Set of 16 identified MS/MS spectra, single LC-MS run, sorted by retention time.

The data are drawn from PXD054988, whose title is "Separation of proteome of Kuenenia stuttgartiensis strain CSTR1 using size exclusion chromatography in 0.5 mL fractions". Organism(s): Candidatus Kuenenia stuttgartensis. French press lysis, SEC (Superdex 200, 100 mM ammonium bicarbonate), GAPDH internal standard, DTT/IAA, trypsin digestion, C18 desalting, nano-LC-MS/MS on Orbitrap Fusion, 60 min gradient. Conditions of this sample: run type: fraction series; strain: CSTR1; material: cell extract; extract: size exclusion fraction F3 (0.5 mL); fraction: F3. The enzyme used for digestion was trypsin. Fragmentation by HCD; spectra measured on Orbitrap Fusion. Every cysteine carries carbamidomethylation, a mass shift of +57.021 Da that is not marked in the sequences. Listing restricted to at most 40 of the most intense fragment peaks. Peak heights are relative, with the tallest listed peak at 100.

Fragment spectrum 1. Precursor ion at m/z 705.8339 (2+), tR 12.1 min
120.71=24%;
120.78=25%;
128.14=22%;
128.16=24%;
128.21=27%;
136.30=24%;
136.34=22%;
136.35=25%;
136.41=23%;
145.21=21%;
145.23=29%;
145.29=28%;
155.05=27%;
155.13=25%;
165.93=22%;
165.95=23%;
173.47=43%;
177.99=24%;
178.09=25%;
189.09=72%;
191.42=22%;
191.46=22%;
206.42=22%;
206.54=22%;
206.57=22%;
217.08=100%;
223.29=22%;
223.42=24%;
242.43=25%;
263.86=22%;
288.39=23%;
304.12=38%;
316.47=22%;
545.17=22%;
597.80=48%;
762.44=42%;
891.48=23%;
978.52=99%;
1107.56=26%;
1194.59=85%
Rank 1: SESESESESALKK
Probability: 90%
Theoretical neutral mass: 1409.6522 Da; Precursor mass error: +0.8 ppm; Bonds covered: 5 of 12
Labelled peaks:
mz,ion
762.44,y7
891.48,y8
978.52,y9
1107.56,y10
1194.59,y11
597.80,y11²⁺
217.08,b2
304.12,b3
189.09,a2

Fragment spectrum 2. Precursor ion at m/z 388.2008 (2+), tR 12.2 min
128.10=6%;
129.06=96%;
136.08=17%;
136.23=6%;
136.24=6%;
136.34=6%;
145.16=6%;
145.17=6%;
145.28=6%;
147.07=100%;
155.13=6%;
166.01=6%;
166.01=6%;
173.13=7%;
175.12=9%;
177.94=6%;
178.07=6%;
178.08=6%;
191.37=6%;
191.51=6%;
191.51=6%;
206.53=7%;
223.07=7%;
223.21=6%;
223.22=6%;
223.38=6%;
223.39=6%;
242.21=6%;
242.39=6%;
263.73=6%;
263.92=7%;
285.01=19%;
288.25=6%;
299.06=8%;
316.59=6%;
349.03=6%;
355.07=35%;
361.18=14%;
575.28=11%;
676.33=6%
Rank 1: VTVDGER
Probability: 90%
Theoretical neutral mass: 774.3872 Da; Precursor mass error: -0.2 ppm; Bonds covered: 4 of 6
Labelled peaks:
mz,ion
175.12,y1
361.18,y3
575.28,y5
676.33,y6
173.13,a2

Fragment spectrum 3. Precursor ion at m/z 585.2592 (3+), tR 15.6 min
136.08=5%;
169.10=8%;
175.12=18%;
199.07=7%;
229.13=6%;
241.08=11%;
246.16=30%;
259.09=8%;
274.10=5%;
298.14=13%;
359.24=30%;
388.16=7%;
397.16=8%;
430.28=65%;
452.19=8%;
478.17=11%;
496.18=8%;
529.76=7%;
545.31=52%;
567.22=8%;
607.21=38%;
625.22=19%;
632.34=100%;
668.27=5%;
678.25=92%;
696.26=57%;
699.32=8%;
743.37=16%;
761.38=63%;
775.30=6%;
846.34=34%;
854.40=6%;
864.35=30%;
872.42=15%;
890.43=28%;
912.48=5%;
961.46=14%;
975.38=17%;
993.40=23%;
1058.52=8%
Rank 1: EDGGHEAPAEESDAIAR
Probability: 99%
Theoretical neutral mass: 1752.7551 Da; Precursor mass error: +0.4 ppm; Bonds covered: 12 of 16
Labelled peaks:
mz,ion
175.12,y1
246.16,y2
359.24,y3
430.28,y4
545.31,y5
632.34,y6
761.38,y7
890.43,y8
961.46,y9
1058.52,y10
529.76,y10²⁺
496.18,b5
625.22,b6
696.26,b7
397.16,b8²⁺
864.35,b9
993.40,b10
229.13,y2-NH3
743.37,y7-H2O
872.42,y8-H2O
478.17,b5-H2O
607.21,b6-H2O
678.25,b7-H2O
775.30,b8-H2O
388.16,b8-H2O²⁺
846.34,b9-H2O
975.38,b10-H2O
274.10,a3
668.27,a7
169.10,int(AP)
241.08,int(EE-H2O)
259.09,int(EE)
298.14,int(EAP)

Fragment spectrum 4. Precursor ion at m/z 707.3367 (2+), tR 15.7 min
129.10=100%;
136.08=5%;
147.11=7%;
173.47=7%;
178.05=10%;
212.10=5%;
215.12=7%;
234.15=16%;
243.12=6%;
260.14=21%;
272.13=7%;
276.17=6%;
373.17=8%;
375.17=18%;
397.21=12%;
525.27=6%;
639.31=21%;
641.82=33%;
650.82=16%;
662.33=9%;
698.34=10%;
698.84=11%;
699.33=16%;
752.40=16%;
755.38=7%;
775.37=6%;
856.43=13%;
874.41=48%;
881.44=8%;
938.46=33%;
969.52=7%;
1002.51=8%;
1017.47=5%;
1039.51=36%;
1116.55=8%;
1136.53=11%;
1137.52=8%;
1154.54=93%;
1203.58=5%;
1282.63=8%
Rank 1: MKDTGEINQYSK
Probability: 99%
Theoretical neutral mass: 1412.6606 Da; Precursor mass error: -1.2 ppm; Bonds covered: 11 of 11
Labelled peaks:
mz,ion
147.11,y1
234.15,y2
397.21,y3
525.27,y4
639.31,y5
752.40,y6
881.44,y7
938.46,y8
1039.51,y9
1154.54,y10
1282.63,y11
641.82,y11²⁺
260.14,b2
375.17,b3
775.37,b7
1017.47,b9
129.10,y1-H2O
1136.53,y10-H2O
1137.52,y10-NH3
243.12,b2-NH3
698.34,precursor-H2O²⁺
136.08,imm. Y
698.84,precursor-H2O²⁺ 13C

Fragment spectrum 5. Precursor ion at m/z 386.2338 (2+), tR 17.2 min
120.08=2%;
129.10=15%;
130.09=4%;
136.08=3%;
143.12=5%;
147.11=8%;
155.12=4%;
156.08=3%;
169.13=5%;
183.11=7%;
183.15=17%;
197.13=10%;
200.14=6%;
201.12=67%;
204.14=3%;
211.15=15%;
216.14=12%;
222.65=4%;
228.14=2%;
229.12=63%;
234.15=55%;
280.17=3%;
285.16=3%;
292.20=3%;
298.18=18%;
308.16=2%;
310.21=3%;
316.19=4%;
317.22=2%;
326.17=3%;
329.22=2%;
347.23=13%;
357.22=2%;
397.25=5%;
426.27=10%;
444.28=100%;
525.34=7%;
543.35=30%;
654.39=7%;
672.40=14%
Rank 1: VEVPLSK
Probability: 99%
Theoretical neutral mass: 770.4538 Da; Precursor mass error: -1.0 ppm; Bonds covered: 6 of 6
Labelled peaks:
mz,ion
147.11,y1
234.15,y2
347.23,y3
444.28,y4
222.65,y4²⁺
543.35,y5
672.40,y6
229.12,b2
129.10,y1-H2O
130.09,y1-NH3
216.14,y2-H2O
329.22,y3-H2O
426.27,y4-H2O
525.34,y5-H2O
654.39,y6-H2O
201.12,a2
169.13,int(VP-CO)
183.15,int(PL-CO)
197.13,int(VP)
211.15,int(PL)
280.17,int(PLS-H2O)
298.18,int(PLS)
308.16,int(EVP-H2O)
310.21,int(VPL)
326.17,int(EVP)
397.25,int(VPLS)

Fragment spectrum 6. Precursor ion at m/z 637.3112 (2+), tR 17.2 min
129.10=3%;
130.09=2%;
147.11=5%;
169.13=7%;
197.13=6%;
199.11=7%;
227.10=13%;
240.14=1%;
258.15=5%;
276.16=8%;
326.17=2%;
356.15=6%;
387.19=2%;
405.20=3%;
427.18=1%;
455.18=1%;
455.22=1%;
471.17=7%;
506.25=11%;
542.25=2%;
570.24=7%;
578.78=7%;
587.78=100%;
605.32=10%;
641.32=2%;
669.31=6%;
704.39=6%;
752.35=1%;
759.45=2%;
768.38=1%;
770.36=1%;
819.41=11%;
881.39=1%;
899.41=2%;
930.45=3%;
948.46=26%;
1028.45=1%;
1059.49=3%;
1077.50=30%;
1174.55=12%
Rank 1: VPEEDVVTEEK
Probability: 99%
Theoretical neutral mass: 1272.6085 Da; Precursor mass error: -0.5 ppm; Bonds covered: 10 of 10
Labelled peaks:
mz,ion
147.11,y1
276.16,y2
405.20,y3
506.25,y4
605.32,y5
704.39,y6
819.41,y7
948.46,y8
1077.50,y9
1174.55,y10
587.78,y10²⁺
197.13,b2
326.17,b3
455.22,b4
570.24,b5
669.31,b6
768.38,b7
129.10,y1-H2O
130.09,y1-NH3
258.15,y2-H2O
387.19,y3-H2O
930.45,y8-H2O
1059.49,y9-H2O
578.78,y10-H2O²⁺
169.13,a2
542.25,a5
641.32,a6
199.11,int(PE-CO)
227.10,int(PE)
356.15,int(PEE)
471.17,int(PEED)

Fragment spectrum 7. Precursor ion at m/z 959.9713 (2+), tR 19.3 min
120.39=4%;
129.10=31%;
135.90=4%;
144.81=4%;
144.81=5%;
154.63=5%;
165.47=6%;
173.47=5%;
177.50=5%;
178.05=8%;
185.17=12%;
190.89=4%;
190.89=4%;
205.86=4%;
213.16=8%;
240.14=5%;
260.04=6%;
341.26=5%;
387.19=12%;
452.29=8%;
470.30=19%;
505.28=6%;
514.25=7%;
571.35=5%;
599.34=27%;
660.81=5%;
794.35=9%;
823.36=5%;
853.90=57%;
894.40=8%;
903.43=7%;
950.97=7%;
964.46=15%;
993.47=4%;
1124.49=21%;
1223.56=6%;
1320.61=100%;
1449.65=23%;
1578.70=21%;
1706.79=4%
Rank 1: LVKEEPVCGLCETTAGR
Probability: 99%
Theoretical neutral mass: 1917.9288 Da; Precursor mass error: -0.4 ppm; Bonds covered: 10 of 16
Labelled peaks:
mz,ion
505.28,y5
794.35,y7
964.46,y9
1124.49,y10
1223.56,y11
1320.61,y12
660.81,y12²⁺
1449.65,y13
1578.70,y14
1706.79,y15
853.90,y15²⁺
903.43,y16²⁺
213.16,b2
341.26,b3
470.30,b4
599.34,b5
452.29,b4-H2O
185.17,a2
571.35,a5
950.97,precursor-H2O²⁺
387.19,int(KEE)

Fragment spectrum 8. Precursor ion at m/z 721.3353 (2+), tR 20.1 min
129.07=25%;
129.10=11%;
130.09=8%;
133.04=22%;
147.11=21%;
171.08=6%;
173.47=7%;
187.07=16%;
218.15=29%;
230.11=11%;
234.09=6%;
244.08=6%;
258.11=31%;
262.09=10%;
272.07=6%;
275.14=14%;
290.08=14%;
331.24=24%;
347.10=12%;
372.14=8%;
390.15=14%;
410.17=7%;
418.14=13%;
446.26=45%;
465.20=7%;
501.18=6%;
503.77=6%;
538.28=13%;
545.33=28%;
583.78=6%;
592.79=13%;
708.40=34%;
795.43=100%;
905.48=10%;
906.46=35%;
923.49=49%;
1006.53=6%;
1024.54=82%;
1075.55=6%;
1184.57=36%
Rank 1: AGECTQSYVDLAK
Probability: 99%
Theoretical neutral mass: 1440.6555 Da; Precursor mass error: +0.4 ppm; Bonds covered: 11 of 12
Labelled peaks:
mz,ion
147.11,y1
218.15,y2
331.24,y3
446.26,y4
545.33,y5
708.40,y6
795.43,y7
923.49,y8
1024.54,y9
1184.57,y10
592.79,y10²⁺
129.07,b2
258.11,b3
418.14,b4
129.10,y1-H2O
130.09,y1-NH3
905.48,y8-H2O
906.46,y8-NH3
1006.53,y9-H2O
503.77,y9-H2O²⁺
583.78,y10-H2O²⁺
501.18,b5-H2O
230.11,a3
390.15,a4
187.07,int(GE)
234.09,int(CT-CO)
244.08,int(CT-H2O)
262.09,int(CT)
272.07,int(EC-H2O)
290.08,int(EC)
347.10,int(GEC)
465.20,int(SYVD)
133.04,imm. C(cam)

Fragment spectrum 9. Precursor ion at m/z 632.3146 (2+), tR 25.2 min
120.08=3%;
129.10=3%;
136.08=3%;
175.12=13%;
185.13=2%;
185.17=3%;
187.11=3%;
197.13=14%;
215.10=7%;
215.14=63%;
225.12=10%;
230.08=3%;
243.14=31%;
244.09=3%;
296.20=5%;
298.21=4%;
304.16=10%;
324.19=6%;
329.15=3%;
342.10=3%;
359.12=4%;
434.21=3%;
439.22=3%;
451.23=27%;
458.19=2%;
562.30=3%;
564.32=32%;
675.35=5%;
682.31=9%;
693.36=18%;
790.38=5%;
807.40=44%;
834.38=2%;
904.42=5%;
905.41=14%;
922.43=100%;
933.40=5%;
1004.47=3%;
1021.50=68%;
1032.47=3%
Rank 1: ELVDNELFER
Probability: 99%
Theoretical neutral mass: 1262.6143 Da; Precursor mass error: +0.3 ppm; Bonds covered: 8 of 9
Labelled peaks:
mz,ion
175.12,y1
304.16,y2
451.23,y3
564.32,y4
693.36,y5
807.40,y6
922.43,y7
1021.50,y8
243.14,b2
434.21,y3-NH3
675.35,y5-H2O
790.38,y6-NH3
904.42,y7-H2O
905.41,y7-NH3
1004.47,y8-NH3
225.12,b2-H2O
324.19,b3-H2O
439.22,b4-H2O
682.31,b6-H2O
215.14,a2
187.11,int(VD-CO)
215.10,int(VD)
230.08,int(DN)
244.09,int(NE)
329.15,int(VDN)
359.12,int(DNE)
458.19,int(VDNE)
120.08,imm. F

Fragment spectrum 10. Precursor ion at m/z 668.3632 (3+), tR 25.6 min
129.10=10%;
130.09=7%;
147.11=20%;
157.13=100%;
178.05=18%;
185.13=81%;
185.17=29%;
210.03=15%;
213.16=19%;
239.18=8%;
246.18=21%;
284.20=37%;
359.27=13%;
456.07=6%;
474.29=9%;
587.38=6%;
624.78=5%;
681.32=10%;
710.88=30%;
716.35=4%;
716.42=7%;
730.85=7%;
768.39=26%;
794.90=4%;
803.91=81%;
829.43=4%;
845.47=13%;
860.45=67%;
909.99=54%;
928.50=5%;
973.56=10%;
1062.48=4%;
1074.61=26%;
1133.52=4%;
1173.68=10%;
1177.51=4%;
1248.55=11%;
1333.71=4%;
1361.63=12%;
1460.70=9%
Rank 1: AIVLADSCVTKEEIDIVK
Probability: 99%
Theoretical neutral mass: 2002.0656 Da; Precursor mass error: +1.1 ppm; Bonds covered: 16 of 17
Labelled peaks:
mz,ion
147.11,y1
246.18,y2
359.27,y3
474.29,y4
587.38,y5
716.42,y6
845.47,y7
973.56,y8
1074.61,y9
1173.68,y10
1333.71,y11
710.88,y12²⁺
768.39,y13²⁺
803.91,y14²⁺
860.45,y15²⁺
909.99,y16²⁺
185.13,b2
284.20,b3
129.10,y1-H2O
130.09,y1-NH3
794.90,y14-H2O²⁺
157.13,a2
185.17,int(IV-CO)
213.16,int(IV)

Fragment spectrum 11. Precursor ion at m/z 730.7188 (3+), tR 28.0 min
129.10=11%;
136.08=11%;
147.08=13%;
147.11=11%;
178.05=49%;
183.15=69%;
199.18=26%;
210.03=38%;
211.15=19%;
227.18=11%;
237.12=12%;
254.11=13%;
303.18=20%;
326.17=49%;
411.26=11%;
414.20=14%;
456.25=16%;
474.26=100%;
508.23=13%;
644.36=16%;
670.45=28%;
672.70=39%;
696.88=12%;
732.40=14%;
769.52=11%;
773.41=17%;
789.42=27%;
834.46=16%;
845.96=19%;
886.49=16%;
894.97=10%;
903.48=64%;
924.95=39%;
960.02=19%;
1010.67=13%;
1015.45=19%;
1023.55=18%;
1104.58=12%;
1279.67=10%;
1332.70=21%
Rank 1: SSPIDINALQQHLEGIPTEK
Probability: 99%
Theoretical neutral mass: 2189.1328 Da; Precursor mass error: +0.8 ppm; Bonds covered: 14 of 19
Labelled peaks:
mz,ion
147.11,y1
474.26,y4
644.36,y6
773.41,y7
886.49,y8
1023.55,y9
1279.67,y11
696.88,y12²⁺
732.40,y13²⁺
789.42,y14²⁺
845.96,y15²⁺
903.48,y16²⁺
960.02,y17²⁺
672.70,y18³⁺
129.10,y1-H2O
456.25,y4-H2O
894.97,y16-NH3²⁺
254.11,b3-H2O
147.08,a2
183.15,int(PI-CO)
211.15,int(PI)
326.17,int(PID)
414.20,int(DINA)

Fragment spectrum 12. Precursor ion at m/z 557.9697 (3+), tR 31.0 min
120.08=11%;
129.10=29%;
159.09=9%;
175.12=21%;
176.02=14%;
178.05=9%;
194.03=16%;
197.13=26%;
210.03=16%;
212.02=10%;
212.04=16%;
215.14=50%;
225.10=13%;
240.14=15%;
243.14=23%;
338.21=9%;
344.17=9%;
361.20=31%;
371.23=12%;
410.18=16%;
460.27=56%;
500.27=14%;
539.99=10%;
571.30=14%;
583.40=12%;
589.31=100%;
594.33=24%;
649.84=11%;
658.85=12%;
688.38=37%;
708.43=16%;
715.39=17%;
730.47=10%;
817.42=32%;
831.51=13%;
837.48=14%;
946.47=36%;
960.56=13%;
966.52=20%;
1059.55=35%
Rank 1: ELLEKLEEVEVWR
Probability: 99%
Theoretical neutral mass: 1670.8879 Da; Precursor mass error: -0.4 ppm; Bonds covered: 11 of 12
Labelled peaks:
mz,ion
175.12,y1
361.20,y2
460.27,y3
589.31,y4
688.38,y5
817.42,y6
946.47,y7
1059.55,y8
594.33,y9²⁺
658.85,y10²⁺
715.39,y11²⁺
243.14,b2
344.17,y2-NH3
571.30,y4-H2O
649.84,y10-H2O²⁺
338.21,b3-H2O
708.43,b6-H2O
837.48,b7-H2O
966.52,b8-H2O
215.14,a2
371.23,int(LEK)
500.27,int(EKLE)
159.09,imm. W

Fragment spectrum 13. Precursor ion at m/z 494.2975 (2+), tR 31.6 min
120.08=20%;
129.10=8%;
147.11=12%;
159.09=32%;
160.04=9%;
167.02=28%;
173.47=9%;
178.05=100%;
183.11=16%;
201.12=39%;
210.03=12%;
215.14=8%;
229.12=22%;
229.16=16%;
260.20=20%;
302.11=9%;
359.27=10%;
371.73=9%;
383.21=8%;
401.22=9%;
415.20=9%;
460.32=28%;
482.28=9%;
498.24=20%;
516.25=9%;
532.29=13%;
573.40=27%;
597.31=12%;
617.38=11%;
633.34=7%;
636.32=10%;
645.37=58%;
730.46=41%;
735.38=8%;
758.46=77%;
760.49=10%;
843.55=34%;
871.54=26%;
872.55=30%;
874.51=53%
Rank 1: IDWLTVLK
Probability: 99%
Theoretical neutral mass: 986.5801 Da; Precursor mass error: +0.4 ppm; Bonds covered: 7 of 7
Labelled peaks:
mz,ion
147.11,y1
260.20,y2
359.27,y3
460.32,y4
573.40,y5
874.51,y7
229.12,b2
415.20,b3
129.10,y1-H2O
371.73,y6-NH3²⁺
201.12,a2
383.21,int(WLT-H2O)
401.22,int(WLT)
516.25,int(DWLT)
159.09,imm. W

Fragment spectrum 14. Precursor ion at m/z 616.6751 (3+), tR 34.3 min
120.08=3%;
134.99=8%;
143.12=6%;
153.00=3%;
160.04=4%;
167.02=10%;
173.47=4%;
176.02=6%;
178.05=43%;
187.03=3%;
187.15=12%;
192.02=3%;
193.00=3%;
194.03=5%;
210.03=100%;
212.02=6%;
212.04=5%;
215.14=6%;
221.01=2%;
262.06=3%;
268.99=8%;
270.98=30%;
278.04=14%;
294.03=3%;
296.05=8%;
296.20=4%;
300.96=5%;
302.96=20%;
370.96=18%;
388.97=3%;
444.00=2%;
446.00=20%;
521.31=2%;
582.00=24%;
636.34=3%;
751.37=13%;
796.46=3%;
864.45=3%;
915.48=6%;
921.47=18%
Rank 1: TLISALGTGIGIDDFNLK
Probability: 90%
Theoretical neutral mass: 1847.0040 Da; Precursor mass error: -0.3 ppm; Bonds covered: 6 of 17
Labelled peaks:
mz,ion
521.31,y4
636.34,y5
751.37,y6
864.45,y7
921.47,y8
215.14,b2
796.46,b9-H2O
187.15,a2
120.08,imm. F

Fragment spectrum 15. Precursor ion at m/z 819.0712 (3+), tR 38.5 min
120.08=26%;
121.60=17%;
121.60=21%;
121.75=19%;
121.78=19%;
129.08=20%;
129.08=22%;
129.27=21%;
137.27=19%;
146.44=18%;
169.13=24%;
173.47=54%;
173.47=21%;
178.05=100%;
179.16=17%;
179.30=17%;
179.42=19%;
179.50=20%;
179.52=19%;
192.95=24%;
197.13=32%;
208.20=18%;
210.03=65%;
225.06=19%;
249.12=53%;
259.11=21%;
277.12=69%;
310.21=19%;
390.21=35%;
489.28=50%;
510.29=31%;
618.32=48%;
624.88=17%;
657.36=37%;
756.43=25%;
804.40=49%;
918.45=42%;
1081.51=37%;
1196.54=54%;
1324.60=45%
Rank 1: EFVPVLAEFVQDYNWEVTNR
Probability: 99%
Theoretical neutral mass: 2454.1856 Da; Precursor mass error: +2.5 ppm; Bonds covered: 10 of 19
Labelled peaks:
mz,ion
390.21,y3
489.28,y4
618.32,y5
804.40,y6
918.45,y7
1081.51,y8
1196.54,y9
1324.60,y10
277.12,b2
756.43,b7
259.11,b2-H2O
249.12,a2
169.13,int(VP-CO)
197.13,int(VP)
310.21,int(PVL)
510.29,int(PVLAE)
657.36,int(PVLAEF)
120.08,imm. F

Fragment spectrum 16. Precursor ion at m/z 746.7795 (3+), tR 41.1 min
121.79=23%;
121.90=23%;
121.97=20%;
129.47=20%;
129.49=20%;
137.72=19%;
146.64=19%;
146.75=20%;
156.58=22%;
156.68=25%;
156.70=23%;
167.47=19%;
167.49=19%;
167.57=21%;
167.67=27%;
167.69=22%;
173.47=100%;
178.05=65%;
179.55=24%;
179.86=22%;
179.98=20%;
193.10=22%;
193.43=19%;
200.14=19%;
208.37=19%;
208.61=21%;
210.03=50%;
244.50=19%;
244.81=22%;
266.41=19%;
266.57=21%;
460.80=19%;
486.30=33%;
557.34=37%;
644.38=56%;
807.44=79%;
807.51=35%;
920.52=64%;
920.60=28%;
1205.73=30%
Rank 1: NIGKPLAIILDGILYSAPTIR
Probability: 90%
Theoretical neutral mass: 2237.3147 Da; Precursor mass error: +0.9 ppm; Bonds covered: 8 of 20
Labelled peaks:
mz,ion
486.30,y4
557.34,y5
644.38,y6
807.44,y7
920.52,y8
807.51,b8
920.60,b9
460.80,b9²⁺
1205.73,b12
200.14,a2